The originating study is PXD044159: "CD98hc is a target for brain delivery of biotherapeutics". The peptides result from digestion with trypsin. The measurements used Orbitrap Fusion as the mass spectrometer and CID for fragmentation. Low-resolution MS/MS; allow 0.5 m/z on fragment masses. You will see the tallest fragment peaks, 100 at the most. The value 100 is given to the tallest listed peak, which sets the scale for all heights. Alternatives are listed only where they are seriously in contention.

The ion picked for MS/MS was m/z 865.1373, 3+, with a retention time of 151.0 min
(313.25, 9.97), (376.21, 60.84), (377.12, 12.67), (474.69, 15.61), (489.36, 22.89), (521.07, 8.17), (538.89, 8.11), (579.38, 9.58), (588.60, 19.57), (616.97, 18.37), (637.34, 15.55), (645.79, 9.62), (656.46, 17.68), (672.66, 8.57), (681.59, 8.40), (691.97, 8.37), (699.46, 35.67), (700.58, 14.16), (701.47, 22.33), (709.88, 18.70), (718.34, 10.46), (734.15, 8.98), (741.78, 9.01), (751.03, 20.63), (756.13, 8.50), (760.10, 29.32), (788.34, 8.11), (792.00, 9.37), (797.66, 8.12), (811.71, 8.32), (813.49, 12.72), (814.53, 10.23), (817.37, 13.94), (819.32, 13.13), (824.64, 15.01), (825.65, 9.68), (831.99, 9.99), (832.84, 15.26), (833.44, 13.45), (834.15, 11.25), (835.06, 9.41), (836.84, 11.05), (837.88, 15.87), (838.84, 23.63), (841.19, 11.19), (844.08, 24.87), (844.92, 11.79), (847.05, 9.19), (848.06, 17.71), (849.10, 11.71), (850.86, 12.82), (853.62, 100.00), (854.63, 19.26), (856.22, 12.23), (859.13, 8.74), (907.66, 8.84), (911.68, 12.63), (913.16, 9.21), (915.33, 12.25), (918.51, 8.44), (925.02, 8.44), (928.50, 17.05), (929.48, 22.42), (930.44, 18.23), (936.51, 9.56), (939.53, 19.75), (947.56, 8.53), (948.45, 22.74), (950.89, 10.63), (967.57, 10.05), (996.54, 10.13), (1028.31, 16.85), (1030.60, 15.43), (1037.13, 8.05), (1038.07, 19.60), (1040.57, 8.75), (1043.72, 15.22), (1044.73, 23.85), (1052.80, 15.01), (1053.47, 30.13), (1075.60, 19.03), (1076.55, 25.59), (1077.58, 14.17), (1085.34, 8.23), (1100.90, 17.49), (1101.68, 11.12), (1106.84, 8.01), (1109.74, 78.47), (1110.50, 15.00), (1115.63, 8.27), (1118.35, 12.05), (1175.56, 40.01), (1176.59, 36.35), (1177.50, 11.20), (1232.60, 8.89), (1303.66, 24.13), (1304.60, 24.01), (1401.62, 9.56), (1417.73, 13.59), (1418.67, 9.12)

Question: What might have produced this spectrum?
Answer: [TMT6plex]-AIEIYEQVGANTM[Oxidation]DNPLLK[TMT6plex]
Estimated confidence: near certain, 99%
Competing matches: -

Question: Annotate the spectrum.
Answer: 1109.74 = b18++, 376.21 = y1+, 1175.56 = b8+, 1176.59 = y8+, 699.46 = y4+, 1053.47 = b17++, 760.10 = b12++, 1076.55 = b7+, 1303.66 = b10+, 1304.60 = b10+ isotope, 489.36 = y2+, 948.45 = b6+, 1075.60 = y7+, 709.88 = y11++ or b11++, 616.97 = b9++, 656.46 = b4+, 928.50 = y6+, 1077.58 = b7+ isotope, 700.58 = y4+ isotope, 1417.73 = b11+, 833.44 = b13++, 813.49 = y5+, 377.12 = y1+ isotope, 1177.50 = y8+ isotope, 996.54 = b16++, 645.79 = y9++, 1232.60 = b9+

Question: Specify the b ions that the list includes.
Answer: b4, b6, b7, b8, b9, b10, b11, b12, b13, b16, b17 and b18.

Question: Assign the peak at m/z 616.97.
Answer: m/z 616.97 is identified as b9++, representing the first 9 residues (AIEIYEQVG), charge 2+.

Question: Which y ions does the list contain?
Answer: y1, y2, y4, y5, y6, y7, y8 and y9.

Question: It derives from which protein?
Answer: Beta-soluble NSF attachment protein (NAPB, Q9H115), residues 181 to 199.